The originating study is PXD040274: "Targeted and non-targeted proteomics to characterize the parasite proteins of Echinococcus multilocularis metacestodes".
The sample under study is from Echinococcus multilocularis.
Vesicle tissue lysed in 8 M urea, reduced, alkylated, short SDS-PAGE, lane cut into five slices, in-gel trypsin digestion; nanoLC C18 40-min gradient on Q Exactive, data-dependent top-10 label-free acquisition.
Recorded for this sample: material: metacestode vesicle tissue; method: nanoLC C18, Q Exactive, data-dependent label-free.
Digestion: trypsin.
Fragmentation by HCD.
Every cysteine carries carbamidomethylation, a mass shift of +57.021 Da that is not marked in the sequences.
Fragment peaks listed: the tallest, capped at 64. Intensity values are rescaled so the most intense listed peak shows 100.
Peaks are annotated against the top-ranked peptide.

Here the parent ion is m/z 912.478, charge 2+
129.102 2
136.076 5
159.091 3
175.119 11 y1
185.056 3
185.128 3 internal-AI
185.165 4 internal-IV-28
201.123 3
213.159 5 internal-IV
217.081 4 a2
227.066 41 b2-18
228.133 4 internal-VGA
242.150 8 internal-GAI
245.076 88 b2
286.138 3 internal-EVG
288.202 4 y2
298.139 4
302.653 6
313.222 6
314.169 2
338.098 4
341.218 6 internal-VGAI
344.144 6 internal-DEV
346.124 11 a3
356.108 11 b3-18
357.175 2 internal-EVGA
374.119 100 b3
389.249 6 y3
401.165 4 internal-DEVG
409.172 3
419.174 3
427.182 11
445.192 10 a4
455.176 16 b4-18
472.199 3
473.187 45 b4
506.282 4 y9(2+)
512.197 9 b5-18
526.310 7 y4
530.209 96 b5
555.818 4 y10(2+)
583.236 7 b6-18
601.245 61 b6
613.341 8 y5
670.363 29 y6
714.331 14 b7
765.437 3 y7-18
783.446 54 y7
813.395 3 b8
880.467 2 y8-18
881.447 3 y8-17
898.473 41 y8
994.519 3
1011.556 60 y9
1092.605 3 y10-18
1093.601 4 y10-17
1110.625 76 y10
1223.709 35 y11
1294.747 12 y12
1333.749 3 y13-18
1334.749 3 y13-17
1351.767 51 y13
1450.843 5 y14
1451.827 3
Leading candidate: (ac)-SDEVGAIVLDLGSHTLR (0.99)
Formula: C78H130N22O28
Theoretical neutral mass: 1822.9425 Da
Explained intensity: 94%
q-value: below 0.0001
Taxon: Echinococcus multilocularis